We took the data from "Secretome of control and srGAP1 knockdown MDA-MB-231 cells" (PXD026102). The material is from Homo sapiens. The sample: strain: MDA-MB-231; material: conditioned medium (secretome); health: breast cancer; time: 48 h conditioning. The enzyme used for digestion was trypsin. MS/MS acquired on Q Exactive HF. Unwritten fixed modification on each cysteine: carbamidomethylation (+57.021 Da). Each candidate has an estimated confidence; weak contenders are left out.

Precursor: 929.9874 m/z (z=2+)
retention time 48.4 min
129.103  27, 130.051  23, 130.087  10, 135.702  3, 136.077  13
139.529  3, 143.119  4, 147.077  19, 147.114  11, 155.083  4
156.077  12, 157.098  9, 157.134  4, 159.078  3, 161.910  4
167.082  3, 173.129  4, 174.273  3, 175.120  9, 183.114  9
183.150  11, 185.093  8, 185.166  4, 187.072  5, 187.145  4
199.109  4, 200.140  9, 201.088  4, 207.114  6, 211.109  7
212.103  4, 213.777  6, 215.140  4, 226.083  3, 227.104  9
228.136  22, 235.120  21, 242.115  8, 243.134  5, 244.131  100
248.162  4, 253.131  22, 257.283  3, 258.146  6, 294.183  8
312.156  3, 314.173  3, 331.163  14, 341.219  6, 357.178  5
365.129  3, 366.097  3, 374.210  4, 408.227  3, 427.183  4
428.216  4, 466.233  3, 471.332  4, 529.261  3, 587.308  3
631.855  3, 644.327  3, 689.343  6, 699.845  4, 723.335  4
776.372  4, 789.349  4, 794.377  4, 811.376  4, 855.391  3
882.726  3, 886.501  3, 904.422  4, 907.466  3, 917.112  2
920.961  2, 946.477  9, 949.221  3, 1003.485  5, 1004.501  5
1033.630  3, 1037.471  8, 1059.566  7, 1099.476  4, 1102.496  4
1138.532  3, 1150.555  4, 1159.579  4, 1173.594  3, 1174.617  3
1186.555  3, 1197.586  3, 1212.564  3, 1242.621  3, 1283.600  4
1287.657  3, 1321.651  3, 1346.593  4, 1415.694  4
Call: KFEHFSGLLNNQLSPQ
Confidence: 99%
PTMs: none | Theoretical neutral mass: 1857.9373 Da | Precursor error: +12.3 ppm | Protein: Lysyl oxidase homolog 2 (LOXL2, Q9Y4K0) | Residues: 759-774 | Protein's organism: Homo sapiens | Order not shown by the fragments: K1-F5, G7-L8
Peak annotations: 147.077 (y1), 244.131 (y2), 331.163 (y3), 689.343 (b5), 776.372 (b6), 946.477 (b8), 1059.566 (b9), 1173.594 (b10), 587.308 (b10^2), 1287.657 (b11), 644.327 (b11^2), 1415.694 (b12), 130.051 (y1-NH3), 227.104 (y2-NH3), 699.845 (b12-NH3^2), 920.961 (parent-H2O^2), 258.146 (internal-SGL), 341.219 (internal-LLN)